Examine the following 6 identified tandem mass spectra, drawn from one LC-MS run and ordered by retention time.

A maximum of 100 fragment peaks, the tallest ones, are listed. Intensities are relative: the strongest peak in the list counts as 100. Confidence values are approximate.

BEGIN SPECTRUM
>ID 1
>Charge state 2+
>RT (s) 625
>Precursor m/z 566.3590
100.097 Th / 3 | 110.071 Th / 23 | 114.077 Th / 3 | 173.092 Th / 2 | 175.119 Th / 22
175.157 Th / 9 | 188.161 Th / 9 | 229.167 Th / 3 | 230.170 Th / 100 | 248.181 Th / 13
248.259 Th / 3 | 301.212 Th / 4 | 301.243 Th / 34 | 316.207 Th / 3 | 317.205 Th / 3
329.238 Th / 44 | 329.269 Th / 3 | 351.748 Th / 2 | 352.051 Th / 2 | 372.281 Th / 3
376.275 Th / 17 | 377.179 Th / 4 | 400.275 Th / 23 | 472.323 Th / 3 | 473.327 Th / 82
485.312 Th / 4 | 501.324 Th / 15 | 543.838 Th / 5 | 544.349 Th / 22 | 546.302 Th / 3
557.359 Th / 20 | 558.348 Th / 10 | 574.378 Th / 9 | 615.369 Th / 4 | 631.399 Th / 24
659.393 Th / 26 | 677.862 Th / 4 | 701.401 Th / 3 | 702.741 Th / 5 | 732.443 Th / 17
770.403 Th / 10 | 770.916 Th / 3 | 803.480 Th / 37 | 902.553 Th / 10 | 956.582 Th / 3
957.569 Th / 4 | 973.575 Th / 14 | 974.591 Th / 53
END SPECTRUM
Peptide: (+229.16)-VATGTPK(+229.16)
Probability correct: 99%
Modified residues: a TMT 6/10/11-plex tag on the N-terminus and a TMT 6/10/11-plex tag on K7 | Chemical formula: C45[13C]8H92N10[15N]2O14 | Monoisotopic mass: 1130.7065 Da | Precursor error: -2.7 ppm | From protein: Glutamine-dependent NAD(+) synthetase (nadE, A0A3T1CIC6) | Position in protein: 103-109 | Stretches of unproven order: none
Matched peaks: {"376.275": "y1", "473.327": "y2", "574.378": "y3", "631.399": "y4", "316.207": "y4^2+", "732.443": "y5", "803.480": "y6", "329.238": "b1", "400.275": "b2", "501.324": "b3", "558.348": "b4", "659.393": "b5", "301.243": "a1", "372.281": "a2", "557.359": "prec-H2O^2+", "173.092": "int AT", "230.170": "intact tag"}

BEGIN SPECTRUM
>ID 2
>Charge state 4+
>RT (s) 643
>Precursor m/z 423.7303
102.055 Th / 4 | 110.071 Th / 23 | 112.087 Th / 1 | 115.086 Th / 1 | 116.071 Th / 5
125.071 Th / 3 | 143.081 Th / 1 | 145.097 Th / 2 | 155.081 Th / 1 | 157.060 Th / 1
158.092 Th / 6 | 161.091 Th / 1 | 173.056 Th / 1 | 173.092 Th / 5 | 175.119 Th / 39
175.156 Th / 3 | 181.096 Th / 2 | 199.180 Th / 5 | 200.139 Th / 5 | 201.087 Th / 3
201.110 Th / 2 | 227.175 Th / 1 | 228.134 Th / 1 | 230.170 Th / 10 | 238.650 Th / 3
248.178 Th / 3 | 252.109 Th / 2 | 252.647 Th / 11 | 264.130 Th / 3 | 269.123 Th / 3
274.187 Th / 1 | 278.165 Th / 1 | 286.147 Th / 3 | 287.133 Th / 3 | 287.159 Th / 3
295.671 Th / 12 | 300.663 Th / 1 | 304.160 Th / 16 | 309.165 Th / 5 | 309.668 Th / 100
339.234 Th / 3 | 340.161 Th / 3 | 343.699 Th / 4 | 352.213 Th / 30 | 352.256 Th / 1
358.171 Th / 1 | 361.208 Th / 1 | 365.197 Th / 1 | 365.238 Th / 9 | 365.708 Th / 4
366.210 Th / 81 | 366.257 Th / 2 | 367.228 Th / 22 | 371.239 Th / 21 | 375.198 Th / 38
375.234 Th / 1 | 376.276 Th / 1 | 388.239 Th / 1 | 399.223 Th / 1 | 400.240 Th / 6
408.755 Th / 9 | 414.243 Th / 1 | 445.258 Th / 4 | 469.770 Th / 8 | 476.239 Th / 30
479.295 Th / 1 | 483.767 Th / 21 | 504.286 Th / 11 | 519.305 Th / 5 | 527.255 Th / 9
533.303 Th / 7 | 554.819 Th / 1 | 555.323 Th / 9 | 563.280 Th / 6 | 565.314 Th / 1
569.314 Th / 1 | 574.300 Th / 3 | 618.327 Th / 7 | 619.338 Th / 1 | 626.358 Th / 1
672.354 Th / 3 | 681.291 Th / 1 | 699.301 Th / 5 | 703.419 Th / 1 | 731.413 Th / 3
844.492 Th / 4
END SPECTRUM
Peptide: (+229.16)-HHNLLIGDSTAER
Probability correct: 99%
Modified residues: a TMT 6/10/11-plex tag on the N-terminus | Chemical formula: C69[13C]4H119N22[15N]O23 | Monoisotopic mass: 1690.8954 Da | Precursor error: -1.9 ppm | From protein: Cell shape-determining protein MreB (mreB, A0A222EV78) | Position in protein: 205-217 | Stretches of unproven order: G7-D8, S9-T10
Matched peaks: {"175.119": "y1", "304.160": "y2", "375.198": "y3", "563.280": "y5", "367.228": "b1", "504.286": "b2", "252.647": "b2^2+", "618.327": "b3", "309.668": "b3^2+", "731.413": "b4", "366.210": "b4^2+", "844.492": "b5", "479.295": "b6^2+", "565.314": "b8^2+", "158.092": "y1-NH3", "286.147": "y2-H2O", "287.133": "y2-NH3", "358.171": "y3-NH3", "300.663": "b3-H2O^2+", "414.243": "b5-NH3^2+", "339.234": "a1", "703.419": "a4", "145.097": "int TA-CO", "155.081": "int TA-H2O", "173.056": "int GD", "173.092": "int TA", "199.180": "int LL-CO", "200.139": "int NL-CO", "201.087": "int AE", "227.175": "int LL", "228.134": "int NL", "252.109": "int HN", "399.223": "int LIGD", "102.055": "immonium E", "110.071": "immonium H", "112.087": "immonium R-NH3", "230.170": "intact tag"}

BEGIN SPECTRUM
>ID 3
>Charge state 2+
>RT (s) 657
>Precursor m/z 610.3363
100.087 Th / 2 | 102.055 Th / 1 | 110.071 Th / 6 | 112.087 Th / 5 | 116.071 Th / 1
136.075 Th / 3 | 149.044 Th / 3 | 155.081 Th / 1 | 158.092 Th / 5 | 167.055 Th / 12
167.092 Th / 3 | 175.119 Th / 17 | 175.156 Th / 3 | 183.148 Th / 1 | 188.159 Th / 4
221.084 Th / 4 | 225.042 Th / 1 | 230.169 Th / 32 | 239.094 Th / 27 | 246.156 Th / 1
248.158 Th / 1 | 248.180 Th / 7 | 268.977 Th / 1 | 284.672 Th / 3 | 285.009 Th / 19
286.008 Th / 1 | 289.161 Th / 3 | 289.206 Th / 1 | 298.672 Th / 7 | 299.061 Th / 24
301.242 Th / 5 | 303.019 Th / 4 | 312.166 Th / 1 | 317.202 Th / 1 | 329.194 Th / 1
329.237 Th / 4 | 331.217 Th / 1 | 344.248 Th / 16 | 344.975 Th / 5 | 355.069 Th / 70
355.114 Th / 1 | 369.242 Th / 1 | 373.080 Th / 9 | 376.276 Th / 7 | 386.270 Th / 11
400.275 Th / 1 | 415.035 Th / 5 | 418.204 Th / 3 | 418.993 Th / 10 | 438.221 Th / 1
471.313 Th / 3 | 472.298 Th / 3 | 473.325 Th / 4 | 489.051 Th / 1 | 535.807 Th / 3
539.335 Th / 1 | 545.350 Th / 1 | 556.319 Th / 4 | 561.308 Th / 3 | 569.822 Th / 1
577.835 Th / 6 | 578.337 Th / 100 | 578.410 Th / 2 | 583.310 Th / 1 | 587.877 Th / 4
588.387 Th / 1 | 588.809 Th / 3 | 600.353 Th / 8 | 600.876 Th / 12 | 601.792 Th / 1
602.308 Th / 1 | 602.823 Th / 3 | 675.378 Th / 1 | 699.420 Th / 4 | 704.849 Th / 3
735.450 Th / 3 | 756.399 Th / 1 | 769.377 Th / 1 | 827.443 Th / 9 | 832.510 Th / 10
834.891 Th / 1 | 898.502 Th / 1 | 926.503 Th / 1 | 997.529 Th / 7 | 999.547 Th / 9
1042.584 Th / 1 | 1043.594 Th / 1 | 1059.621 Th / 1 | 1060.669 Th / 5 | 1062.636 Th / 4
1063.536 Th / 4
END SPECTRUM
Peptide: (+229.16)-VAAEVQAM(+15.99)R
Probability correct: 90%
Modified residues: a TMT 6/10/11-plex tag on the N-terminus and oxidation on M8 | Chemical formula: C48[13C]4H91N14[15N]O16S | Monoisotopic mass: 1218.6593 Da | Precursor error: -1.1 ppm | From protein: Peptide chain release factor 1 (prfA, A0A3T1CEB3) | Position in protein: 48-56 | Stretches of unproven order: Q6-A7
Matched peaks: {"175.119": "y1", "329.237": "b1", "400.275": "b2", "471.313": "b3", "600.353": "b4", "699.420": "b5", "898.502": "b7", "158.092": "y1-NH3", "329.194": "y3-CH4SO", "556.319": "y5-CH4SO", "756.399": "y7-CH4SO", "301.242": "a1", "578.337": "prec-CH4SO^2+", "102.055": "immonium E", "112.087": "immonium R-NH3", "230.169": "intact tag"}

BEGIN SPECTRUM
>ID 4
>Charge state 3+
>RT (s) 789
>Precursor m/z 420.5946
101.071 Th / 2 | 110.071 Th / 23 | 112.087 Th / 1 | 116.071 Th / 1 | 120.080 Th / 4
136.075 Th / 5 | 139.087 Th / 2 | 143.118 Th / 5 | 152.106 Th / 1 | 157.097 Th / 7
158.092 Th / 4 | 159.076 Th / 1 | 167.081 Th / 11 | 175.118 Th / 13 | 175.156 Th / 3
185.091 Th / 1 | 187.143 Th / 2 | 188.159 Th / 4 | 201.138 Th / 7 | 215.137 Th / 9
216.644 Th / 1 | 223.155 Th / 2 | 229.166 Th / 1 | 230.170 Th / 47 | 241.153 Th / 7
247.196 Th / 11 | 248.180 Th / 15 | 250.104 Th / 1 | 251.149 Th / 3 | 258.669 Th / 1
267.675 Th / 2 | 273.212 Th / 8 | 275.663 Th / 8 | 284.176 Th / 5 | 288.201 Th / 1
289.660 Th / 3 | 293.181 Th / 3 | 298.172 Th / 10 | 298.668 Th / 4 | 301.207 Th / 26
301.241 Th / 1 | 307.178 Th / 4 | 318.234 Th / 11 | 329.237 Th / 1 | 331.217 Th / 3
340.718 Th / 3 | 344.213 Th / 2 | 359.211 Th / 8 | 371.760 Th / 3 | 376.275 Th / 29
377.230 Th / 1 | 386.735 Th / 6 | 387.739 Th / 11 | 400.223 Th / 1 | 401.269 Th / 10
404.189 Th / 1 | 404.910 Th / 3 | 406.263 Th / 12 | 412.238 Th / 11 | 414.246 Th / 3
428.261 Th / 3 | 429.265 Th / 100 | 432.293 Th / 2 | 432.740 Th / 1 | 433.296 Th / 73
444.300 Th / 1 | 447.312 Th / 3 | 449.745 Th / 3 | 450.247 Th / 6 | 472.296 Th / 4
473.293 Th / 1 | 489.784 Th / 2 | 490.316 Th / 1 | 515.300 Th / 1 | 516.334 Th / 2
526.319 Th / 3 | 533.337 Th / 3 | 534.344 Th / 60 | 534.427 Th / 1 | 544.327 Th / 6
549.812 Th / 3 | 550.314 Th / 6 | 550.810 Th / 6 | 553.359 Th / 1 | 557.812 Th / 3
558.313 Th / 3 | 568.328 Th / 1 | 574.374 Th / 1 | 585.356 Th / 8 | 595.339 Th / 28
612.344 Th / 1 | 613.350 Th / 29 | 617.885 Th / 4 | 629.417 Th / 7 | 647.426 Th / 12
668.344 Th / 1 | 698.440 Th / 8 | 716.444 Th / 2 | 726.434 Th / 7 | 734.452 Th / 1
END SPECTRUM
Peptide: (+229.16)-AQPSLTGK(+229.16)
Probability correct: 99%
Modified residues: a TMT 6/10/11-plex tag on the N-terminus and a TMT 6/10/11-plex tag on K8 | Chemical formula: C50[13C]8H100N12[15N]2O16 | Monoisotopic mass: 1258.7651 Da | Precursor error: -2.5 ppm | From protein: Tetratricopeptide repeat protein (D0Y83_12425, A0A5P6NFM4) | Position in protein: 257-264 | Stretches of unproven order: none
Matched peaks: {"376.275": "y1", "433.296": "y2", "534.344": "y3", "267.675": "y3^2+", "647.426": "y4", "734.452": "y5", "301.207": "b1", "429.265": "b2", "526.319": "b3", "613.350": "b4", "726.434": "b5", "516.334": "y3-H2O", "258.669": "y3-H2O^2+", "629.417": "y4-H2O", "716.444": "y5-H2O", "412.238": "b2-NH3", "595.339": "b4-H2O", "273.212": "a1", "401.269": "a2", "585.356": "a4", "698.440": "a5", "157.097": "int PS-CO", "159.076": "int TG", "167.081": "int PS-H2O", "185.091": "int PS", "187.143": "int LT-CO", "215.137": "int LT", "101.071": "immonium Q", "230.170": "intact tag"}

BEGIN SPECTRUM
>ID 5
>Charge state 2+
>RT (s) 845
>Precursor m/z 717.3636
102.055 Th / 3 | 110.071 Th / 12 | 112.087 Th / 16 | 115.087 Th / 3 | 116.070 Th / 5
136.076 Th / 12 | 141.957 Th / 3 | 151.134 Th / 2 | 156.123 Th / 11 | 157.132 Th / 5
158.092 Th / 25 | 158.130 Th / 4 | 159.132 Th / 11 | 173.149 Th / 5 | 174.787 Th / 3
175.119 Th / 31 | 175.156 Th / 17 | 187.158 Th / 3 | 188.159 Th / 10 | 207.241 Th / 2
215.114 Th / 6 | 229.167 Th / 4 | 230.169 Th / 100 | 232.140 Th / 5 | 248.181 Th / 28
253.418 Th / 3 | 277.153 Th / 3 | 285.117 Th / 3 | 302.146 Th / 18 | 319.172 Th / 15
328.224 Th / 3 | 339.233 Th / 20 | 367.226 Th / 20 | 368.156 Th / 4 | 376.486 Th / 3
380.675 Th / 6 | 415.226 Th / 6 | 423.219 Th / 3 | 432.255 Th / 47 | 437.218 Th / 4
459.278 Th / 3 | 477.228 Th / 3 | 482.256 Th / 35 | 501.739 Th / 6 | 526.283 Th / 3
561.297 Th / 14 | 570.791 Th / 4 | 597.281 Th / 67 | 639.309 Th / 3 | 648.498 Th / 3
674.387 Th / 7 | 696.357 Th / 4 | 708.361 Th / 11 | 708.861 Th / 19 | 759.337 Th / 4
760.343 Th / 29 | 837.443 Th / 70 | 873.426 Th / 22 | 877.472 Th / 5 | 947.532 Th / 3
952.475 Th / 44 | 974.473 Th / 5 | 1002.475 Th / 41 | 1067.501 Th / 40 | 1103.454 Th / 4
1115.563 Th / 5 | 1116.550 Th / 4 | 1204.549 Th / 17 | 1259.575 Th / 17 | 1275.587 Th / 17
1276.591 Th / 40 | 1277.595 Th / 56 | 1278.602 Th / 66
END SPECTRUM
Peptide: (+229.16)-HDDYIEISGR
Probability correct: 99%
Modified residues: a TMT 6/10/11-plex tag on the N-terminus | Chemical formula: C59[13C]4H97N16[15N]O21 | Monoisotopic mass: 1432.7149 Da | Precursor error: -1.6 ppm | Stretches of unproven order: none
Matched peaks: {"175.119": "y1", "232.140": "y2", "319.172": "y3", "432.255": "y4", "561.297": "y5", "674.387": "y6", "837.443": "y7", "952.475": "y8", "1067.501": "y9", "367.226": "b1", "482.256": "b2", "597.281": "b3", "760.343": "b4", "873.426": "b5", "437.218": "b5^2+", "1002.475": "b6", "501.739": "b6^2+", "1115.563": "b7", "158.092": "y1-NH3", "215.114": "y2-NH3", "302.146": "y3-NH3", "415.226": "y4-NH3", "339.233": "a1", "974.473": "a6", "708.361": "prec-H2O^2+", "277.153": "int YI", "102.055": "immonium E", "110.071": "immonium H", "112.087": "immonium R-NH3", "136.076": "immonium Y", "230.169": "intact tag", "708.861": "prec-H2O^2+ 13C"}

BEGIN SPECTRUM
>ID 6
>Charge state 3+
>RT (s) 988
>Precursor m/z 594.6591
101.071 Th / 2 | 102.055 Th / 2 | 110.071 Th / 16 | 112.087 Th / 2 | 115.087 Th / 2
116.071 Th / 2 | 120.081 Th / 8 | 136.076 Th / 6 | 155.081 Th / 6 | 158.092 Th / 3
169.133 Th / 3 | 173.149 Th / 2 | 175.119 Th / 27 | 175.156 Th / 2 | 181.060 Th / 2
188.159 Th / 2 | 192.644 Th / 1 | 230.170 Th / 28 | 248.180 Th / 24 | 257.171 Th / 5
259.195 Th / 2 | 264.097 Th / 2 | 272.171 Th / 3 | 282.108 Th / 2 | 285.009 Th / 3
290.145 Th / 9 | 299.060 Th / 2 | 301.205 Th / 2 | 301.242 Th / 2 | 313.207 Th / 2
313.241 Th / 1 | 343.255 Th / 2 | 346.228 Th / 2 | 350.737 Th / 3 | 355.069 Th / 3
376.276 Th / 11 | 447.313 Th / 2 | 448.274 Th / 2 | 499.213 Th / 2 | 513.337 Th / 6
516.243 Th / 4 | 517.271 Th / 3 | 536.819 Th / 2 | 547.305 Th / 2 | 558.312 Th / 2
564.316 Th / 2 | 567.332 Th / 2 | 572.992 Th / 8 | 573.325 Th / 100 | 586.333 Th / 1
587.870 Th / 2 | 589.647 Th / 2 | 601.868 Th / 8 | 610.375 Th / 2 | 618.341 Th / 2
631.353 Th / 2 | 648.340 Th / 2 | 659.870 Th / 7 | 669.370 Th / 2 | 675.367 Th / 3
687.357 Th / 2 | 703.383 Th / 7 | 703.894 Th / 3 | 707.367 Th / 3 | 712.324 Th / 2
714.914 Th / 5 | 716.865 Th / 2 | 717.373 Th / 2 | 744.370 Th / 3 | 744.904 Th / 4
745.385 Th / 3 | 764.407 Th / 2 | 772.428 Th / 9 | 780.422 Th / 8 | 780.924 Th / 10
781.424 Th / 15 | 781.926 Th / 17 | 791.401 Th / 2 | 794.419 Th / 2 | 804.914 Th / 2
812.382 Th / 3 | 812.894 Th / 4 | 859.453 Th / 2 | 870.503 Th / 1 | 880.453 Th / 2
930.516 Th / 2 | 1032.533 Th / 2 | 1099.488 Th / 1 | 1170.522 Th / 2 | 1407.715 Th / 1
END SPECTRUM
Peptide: (+229.16)-M(+15.99)SFAGLGK(+229.16)PEDR
Probability correct: 90%
Modified residues: a TMT 6/10/11-plex tag on the N-terminus, oxidation on M1 and a TMT 6/10/11-plex tag on K8 | Chemical formula: C72[13C]8H130N18[15N]2O23S | Monoisotopic mass: 1780.9548 Da | Precursor error: +0.4 ppm | Stretches of unproven order: A4-L6, G7-K8, P9-E10
Matched peaks: {"175.119": "y1", "290.145": "y2", "516.243": "y4", "930.516": "y6", "586.333": "y9^2+", "659.870": "y10^2+", "703.383": "y11^2+", "158.092": "y1-NH3", "499.213": "y4-NH3", "547.305": "b3-CH4SO", "618.341": "b4-CH4SO", "675.367": "b5-CH4SO", "573.325": "prec-CH4SO^3+", "102.055": "immonium E", "112.087": "immonium R-NH3", "120.081": "immonium F", "230.170": "intact tag"}

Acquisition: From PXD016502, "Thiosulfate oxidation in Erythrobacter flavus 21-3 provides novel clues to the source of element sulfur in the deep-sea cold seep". Sample source (organism): Qipengyuania flava. The study asks how the cold-seep bacterium Erythrobacter flavus 21-3, which lacks the Sox complex, oxidises thiosulfate and makes zero-valent sulfur. TMT proteomics compared cells grown in 2216E medium with or without 40 mM thiosulfate, harvested at 18 h and 36 h, in three biological replicates. Candidate genes were then tested with knockout mutants. The sample: strain: 21-3; genome: CP032228; material: cells; genotype: wild type; medium: 2216E marine broth in artificial seawater. Cleaved with trypsin. MS instrument: Q Exactive Plus | fragmentation: HCD.